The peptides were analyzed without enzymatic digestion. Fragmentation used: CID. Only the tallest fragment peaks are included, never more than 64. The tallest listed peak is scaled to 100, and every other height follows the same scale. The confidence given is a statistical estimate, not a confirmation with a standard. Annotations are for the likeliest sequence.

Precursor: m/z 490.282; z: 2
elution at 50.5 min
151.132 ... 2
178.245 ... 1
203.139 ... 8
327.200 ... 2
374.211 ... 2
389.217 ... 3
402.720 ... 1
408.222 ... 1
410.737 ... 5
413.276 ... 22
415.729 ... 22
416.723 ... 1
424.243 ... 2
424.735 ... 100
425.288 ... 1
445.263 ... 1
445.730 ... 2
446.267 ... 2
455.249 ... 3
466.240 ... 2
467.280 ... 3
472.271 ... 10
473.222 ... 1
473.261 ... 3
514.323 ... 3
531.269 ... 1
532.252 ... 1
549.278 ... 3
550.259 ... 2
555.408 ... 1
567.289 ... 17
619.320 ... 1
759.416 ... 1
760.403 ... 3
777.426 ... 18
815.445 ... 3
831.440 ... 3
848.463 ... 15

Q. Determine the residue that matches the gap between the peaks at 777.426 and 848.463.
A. Difference 71.037, in line with alanine (A) (residue mass 71.037).

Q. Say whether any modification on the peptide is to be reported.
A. Modifications to report: none.

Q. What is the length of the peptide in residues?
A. Its length is 9 residues.

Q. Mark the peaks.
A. 203.139 y2 | 389.217 b7²⁺ | 413.276 y4 | 415.729 b8-H2O²⁺ | 424.735 b8²⁺ | 466.240 b4 | 514.323 y5 | 549.278 b5-H2O | 550.259 b5-NH3 | 567.289 b5 | 759.416 b7-H2O | 760.403 b7-NH3 | 777.426 b7 | 831.440 b8-NH3 | 848.463 b8

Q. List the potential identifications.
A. QHSITPLAL - 0.99

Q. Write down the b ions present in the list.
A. b4, b5, b7 and b8.

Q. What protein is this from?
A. Tensin-3 (TNS3, Q68CZ2), residues 1266 to 1274.

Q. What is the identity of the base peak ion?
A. m/z 424.735 is due to b8²⁺, that is, the first 8 residues (QHSITPLA), charge 2+.